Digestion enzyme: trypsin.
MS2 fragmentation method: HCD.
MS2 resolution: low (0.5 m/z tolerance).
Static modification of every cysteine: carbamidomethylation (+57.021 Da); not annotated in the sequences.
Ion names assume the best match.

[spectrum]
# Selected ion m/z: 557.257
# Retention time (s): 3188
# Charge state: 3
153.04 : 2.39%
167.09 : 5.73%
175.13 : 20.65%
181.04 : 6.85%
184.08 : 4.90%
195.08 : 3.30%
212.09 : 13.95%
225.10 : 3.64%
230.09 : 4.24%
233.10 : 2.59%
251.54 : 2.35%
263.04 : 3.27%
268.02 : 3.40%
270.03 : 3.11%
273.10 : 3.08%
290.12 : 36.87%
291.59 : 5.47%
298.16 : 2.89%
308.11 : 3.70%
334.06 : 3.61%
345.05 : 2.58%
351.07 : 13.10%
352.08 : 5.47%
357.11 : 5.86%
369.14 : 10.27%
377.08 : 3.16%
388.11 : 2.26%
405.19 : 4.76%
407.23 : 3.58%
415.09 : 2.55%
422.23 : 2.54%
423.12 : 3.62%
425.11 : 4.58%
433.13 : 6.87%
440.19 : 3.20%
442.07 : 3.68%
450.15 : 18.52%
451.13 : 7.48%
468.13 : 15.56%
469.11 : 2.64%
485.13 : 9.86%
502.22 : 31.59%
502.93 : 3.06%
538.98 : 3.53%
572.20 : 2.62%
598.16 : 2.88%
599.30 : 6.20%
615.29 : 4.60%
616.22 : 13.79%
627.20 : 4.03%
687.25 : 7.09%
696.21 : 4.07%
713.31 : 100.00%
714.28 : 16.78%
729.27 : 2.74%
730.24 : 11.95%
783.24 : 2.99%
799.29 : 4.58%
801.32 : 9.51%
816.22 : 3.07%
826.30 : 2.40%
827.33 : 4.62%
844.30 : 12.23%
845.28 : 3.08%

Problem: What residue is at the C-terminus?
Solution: Arginine, i.e. R.

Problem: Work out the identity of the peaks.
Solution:
- a1, 153.04
- y1, 175.13
- b1, 181.04
- b2, 268.02
- y2-NH3, 273.10
- y2, 290.12
- b3-H2O, 351.07
- b3, 369.14
- y3-NH3, 388.11
- y3, 405.19
- b4-H2O, 450.15
- b4-H2O 13C, 451.13
- b4, 468.13
- b4 13C, 469.11
- y4-NH3, 485.13
- y4, 502.22
- b5, 615.29
- y5, 616.22
- y6, 713.31
- y6 13C, 714.28
- b6, 730.24
- b7, 844.30
- b7 13C, 845.28

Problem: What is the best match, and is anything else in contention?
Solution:
#1 (carb)-HSTVFDNLPNPDDR (fairly high)

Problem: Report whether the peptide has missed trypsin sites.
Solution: No.

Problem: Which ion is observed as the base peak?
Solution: The identity of the m/z 713.31 peak is y6: the last 6 residues (PNPDDR), charge 1+.